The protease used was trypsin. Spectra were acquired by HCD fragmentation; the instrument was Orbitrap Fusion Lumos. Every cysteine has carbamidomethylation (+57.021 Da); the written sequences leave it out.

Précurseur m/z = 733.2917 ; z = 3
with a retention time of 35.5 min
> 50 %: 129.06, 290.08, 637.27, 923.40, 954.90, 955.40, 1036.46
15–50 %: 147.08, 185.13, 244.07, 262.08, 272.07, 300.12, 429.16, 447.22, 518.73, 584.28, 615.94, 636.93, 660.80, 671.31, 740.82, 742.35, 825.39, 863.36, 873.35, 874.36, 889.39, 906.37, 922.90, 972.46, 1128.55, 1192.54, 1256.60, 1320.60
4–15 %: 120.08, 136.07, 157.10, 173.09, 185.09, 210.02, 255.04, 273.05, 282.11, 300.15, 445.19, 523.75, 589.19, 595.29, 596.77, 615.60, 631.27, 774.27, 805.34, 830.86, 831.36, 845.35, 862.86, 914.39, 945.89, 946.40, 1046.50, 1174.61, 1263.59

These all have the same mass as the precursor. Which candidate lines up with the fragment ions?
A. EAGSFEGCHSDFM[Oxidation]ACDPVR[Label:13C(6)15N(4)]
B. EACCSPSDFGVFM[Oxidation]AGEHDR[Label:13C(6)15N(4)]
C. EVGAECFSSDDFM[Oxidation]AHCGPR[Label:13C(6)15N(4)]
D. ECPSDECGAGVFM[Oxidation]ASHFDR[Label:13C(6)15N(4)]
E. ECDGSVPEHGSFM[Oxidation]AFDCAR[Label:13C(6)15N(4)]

It is D, ECPSDECGAGVFM[Oxidation]ASHFDR[Label:13C(6)15N(4)].

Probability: 0.99
Peak labels: 120.08 [immonium F] | 129.06 [GA internal] | 157.10 [GV internal] | 185.09 [PS internal] | 185.13 [y1] | 262.08 [a2] | 272.07 [b2-H2O] | 282.11 [PSD-H2O internal] | 290.08 [b2] | 300.12 [PSD internal] | 300.15 [y2] | 429.16 [PSDE internal] | 445.19 [y7(2+)] | 447.22 [y3] | 518.73 [y8(2+)] | 584.28 [y4] | 589.19 [b5] | 596.77 [y10(2+)] | 636.93 [y17(3+)] | 637.27 [y17(3+) 13C] | 660.80 [y12(2+)] | 671.31 [y5] | 740.82 [y13(2+)] | 742.35 [y6] | 805.34 [y14(2+)] | 825.39 [y7-CH4SO] | 830.86 [y15-CH4SO(2+)] | 831.36 [y15-CH4SO(2+) 13C] | 862.86 [y15(2+)] | 863.36 [y15(2+) 13C] | 889.39 [y7] | 906.37 [y16(2+)] | 922.90 [y17-CH4SO(2+)] | 923.40 [y17-CH4SO(2+) 13C] | 945.89 [y17-H2O(2+)] | 954.90 [y17(2+)] | 955.40 [y17(2+) 13C] | 972.46 [y8-CH4SO] | 1036.46 [y8] | 1128.55 [y10-CH4SO] | 1192.54 [y10] | 1256.60 [y12-CH4SO] | 1263.59 [y11] | 1320.60 [y12]